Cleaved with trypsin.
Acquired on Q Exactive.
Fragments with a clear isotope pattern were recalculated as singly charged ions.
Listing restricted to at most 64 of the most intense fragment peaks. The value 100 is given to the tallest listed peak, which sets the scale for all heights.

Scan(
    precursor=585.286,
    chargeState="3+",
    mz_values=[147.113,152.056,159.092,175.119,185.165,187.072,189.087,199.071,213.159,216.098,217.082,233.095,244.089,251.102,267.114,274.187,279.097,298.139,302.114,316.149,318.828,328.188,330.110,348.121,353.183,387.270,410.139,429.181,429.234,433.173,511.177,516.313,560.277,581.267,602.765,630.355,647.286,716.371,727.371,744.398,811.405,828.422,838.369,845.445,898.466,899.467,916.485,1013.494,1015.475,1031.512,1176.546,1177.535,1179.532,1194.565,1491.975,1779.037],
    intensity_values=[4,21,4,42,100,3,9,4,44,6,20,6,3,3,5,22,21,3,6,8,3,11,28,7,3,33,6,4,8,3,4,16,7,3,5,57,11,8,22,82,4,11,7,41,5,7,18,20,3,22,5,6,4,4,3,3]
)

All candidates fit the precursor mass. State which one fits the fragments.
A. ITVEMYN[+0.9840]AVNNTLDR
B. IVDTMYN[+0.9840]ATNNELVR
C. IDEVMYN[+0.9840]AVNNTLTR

B, namely IVDTMYN[+0.9840]ATNNELVR. The matched b and y ions number 1 for A, 15 for B and 1 for C.

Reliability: confident
Peak assignments: {"a2+": 185.165, "y6+": 744.398, "y5+": 630.355, "b2+": 213.159, "y1+": 175.119, "y7+": 845.445, "y3+": 387.270, "DTM-H2O internal": 330.110, "y2+": 274.187, "y6-NH3+": 727.371, "y9+": 1031.512, "YN[+0.9840] internal": 279.097, "y9-H2O+": 1013.494, "DT internal": 217.082, "y8+": 916.485, "y4+": 516.313, "b3+": 328.188, "y7-NH3+": 828.422, "DT-CO internal": 189.087, "VDT internal": 316.149, "b4+": 429.234, "b5+": 560.277, "y8-NH3+": 899.467, "DTM internal": 348.121, "b7+": 838.369, "TM internal": 233.095, "MYN[+0.9840] internal": 410.139, "y10-NH3+": 1177.535, "TN internal": 216.098, "y8-H2O+": 898.466, "DT-H2O internal": 199.071, "y10+": 1194.565, "VDT-H2O internal": 298.139, "N[+0.9840]A internal": 187.072, "YN[+0.9840]-CO internal": 251.102}